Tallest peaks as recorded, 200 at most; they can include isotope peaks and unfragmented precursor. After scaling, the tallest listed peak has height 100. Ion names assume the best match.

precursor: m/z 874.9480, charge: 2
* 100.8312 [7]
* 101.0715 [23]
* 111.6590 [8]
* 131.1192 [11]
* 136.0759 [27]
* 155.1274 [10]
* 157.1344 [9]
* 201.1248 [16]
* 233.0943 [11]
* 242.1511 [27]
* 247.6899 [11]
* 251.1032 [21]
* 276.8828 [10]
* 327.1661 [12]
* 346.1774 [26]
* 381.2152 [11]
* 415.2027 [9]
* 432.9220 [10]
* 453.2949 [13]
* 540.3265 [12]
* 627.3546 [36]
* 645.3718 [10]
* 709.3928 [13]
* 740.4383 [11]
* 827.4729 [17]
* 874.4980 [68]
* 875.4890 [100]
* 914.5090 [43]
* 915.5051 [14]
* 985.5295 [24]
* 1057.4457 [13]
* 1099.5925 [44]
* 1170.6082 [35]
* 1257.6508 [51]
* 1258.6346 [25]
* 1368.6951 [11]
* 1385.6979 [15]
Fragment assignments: 101.0715 -> Imm-Q | 136.0759 -> Imm-Y | 155.1274 -> y1 | 201.1248 -> int SL | 233.0943 -> b2-H2O | 242.1511 -> int LQ | 251.1032 -> b2 | 346.1774 -> b3-H2O | 453.2949 -> y4 | 540.3265 -> y5 | 627.3546 -> y6 | 740.4383 -> y7 | 827.4729 -> y8 | 914.5090 -> y9 | 915.5051 -> y9 isotope | 985.5295 -> y10 | 1099.5925 -> y11 | 1170.6082 -> y12 | 1257.6508 -> y13 | 1368.6951 -> y14-NH3 | 1385.6979 -> y14
Interpretation: YSLQSANASSLSSGQLK[Label:13C(6)15N(2)] - confident
Chemical formula: C67[13C]6H121N19[15N]2O28
Calculated monoisotopic mass: 1747.8832 Da
Share of listed intensity explained: 60%
Bonds covered: 13 of 16
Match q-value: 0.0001
Protein: Activity-dependent neuroprotector homeobox protein (ADNP, Q9H2P0)
Measured neutral mass: 1747.881 Da
Stretches of unproven order: Y1-S2, G14-L16

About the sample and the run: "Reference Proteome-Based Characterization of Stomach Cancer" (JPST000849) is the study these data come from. Source species: Homo sapiens. Recorded for this sample: strain: MKN-74; material: cells; health: stomach cancer; fraction: fraction 7. Digestion enzyme: trypsin. Fragmentation by HCD; spectra measured on Q Exactive.